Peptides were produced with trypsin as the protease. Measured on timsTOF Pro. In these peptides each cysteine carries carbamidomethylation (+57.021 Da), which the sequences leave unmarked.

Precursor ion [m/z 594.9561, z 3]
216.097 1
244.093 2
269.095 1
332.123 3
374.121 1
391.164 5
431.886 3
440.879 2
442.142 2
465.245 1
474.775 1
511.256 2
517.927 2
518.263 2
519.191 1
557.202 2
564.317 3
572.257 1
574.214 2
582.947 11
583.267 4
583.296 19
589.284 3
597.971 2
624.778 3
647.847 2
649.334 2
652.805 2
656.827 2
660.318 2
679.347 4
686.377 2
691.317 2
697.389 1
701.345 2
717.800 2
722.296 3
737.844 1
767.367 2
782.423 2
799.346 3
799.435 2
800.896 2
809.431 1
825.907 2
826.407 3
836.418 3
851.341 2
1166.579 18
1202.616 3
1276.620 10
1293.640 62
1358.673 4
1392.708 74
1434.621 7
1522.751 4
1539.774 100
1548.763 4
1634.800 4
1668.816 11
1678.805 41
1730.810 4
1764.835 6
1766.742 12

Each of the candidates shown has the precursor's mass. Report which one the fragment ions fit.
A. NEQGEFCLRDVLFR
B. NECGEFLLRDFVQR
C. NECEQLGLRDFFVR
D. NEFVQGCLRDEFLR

Answer: D, NEFVQGCLRDEFLR. Matched ions (b and y): 3 for A, 4 for B, 3 for C and 10 for D.

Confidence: 0.99
Matched peaks: {"a2": 216.10, "b2": 244.09, "b3": 391.16, "y7++": 474.78, "y4": 564.32, "y9++": 583.30, "parent-NH3+++": 589.28, "y5": 679.35, "y13-H2O++": 825.91, "y13-NH3++": 826.41, "y10-NH3": 1276.62, "y10": 1293.64, "y11": 1392.71, "y12-NH3": 1522.75, "y12": 1539.77, "y13": 1668.82}